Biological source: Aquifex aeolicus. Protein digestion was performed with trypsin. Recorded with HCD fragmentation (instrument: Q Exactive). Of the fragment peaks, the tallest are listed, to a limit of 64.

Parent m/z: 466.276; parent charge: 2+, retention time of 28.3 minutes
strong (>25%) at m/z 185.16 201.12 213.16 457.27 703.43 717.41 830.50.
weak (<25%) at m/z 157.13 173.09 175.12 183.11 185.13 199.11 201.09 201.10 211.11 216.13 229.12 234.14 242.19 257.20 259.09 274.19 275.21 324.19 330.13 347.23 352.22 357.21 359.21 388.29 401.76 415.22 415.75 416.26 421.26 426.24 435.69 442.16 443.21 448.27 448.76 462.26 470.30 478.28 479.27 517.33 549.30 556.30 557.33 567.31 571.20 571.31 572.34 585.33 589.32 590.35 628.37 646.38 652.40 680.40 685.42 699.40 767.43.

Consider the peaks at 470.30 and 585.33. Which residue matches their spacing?
The gap equals 115.03 and corresponds to aspartate (D), which has a residue mass of 115.03.

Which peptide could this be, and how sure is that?
EVLKDISK
Probability: 0.99

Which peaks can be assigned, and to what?
a2 201.12
b2-H2O 211.11
y2-H2O 216.13
b2 229.12
y2 234.14
LK internal 242.19
b3-H2O 324.19
y3 347.23
y6²⁺ 352.22
LKD internal 357.21
y7²⁺ 401.76
parent-H2O²⁺ 457.27
y4 462.26
b4 470.30
a5 557.33
b5-H2O 567.31
y5-H2O 572.34
b5 585.33
y5 590.35
b6-H2O 680.40
y6-H2O 685.42
y6 703.43
b7-H2O 767.43
Likely co-fragmented peptide: VLAEELKK/2 at m/z 465.29, with b2 213.16, y2 275.21, y3 388.29, y4 517.33, y5 646.38, y6 717.41, y7 830.50